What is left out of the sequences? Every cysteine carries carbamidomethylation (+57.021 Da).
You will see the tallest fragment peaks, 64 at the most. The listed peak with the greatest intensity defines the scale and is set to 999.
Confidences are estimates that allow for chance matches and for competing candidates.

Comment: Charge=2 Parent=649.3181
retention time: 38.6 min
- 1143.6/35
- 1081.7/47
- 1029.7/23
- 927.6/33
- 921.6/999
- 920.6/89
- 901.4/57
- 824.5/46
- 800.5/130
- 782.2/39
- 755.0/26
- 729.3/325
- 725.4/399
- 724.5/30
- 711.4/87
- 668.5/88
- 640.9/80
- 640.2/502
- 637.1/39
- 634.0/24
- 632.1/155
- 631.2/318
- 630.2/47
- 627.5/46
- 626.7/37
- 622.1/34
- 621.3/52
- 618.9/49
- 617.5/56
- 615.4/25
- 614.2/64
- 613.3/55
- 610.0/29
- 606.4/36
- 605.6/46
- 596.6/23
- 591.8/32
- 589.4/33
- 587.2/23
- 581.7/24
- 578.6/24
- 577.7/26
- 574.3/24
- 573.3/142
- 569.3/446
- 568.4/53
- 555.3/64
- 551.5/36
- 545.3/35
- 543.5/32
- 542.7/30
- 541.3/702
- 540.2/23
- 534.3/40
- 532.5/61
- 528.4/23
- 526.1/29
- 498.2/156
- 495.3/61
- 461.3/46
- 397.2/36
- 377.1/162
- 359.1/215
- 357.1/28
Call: DTCPVGVATQNK(+8) (99%)
Modified residues: a heavy SILAC label on K12
Monoisotopic mass: 1296.6223 Da
Precursor error: -0.5 ppm
Intensity explained: 70%
Bond coverage: 10 of 11
From protein: Glutamate synthase, large subunit (gltB, A0A0H3KEH4)
Measured neutral mass: 1296.622 Da
Interpreted peaks: 397.2 y3; 498.2 y4; 569.3 y5; 668.5 y6; 725.4 y7; 824.5 y8; 921.6 y9; 461.3 y9++; 541.3 y10++; 591.8 y11++; 377.1 b3; 573.3 b5; 630.2 b6; 729.3 b7; 800.5 b8; 901.4 b9; 1143.6 b11; 359.1 b3-H2O; 555.3 b5-H2O; 711.4 b7-H2O; 545.3 a5; 640.2 parent-H2O++; 574.3 b5 isotope

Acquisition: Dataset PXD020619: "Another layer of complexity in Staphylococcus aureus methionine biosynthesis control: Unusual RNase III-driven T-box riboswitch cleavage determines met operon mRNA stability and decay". The sample was sourced from Staphylococcus aureus subsp. aureus str. Newman. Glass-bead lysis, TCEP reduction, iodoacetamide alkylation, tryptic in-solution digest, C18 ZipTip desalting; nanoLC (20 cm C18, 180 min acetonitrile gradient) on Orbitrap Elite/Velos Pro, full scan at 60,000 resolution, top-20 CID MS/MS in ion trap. The enzyme used for digestion was trypsin. The technique used to fragment the peptides was CID. The fragment scans are low resolution (about ±0.5 m/z).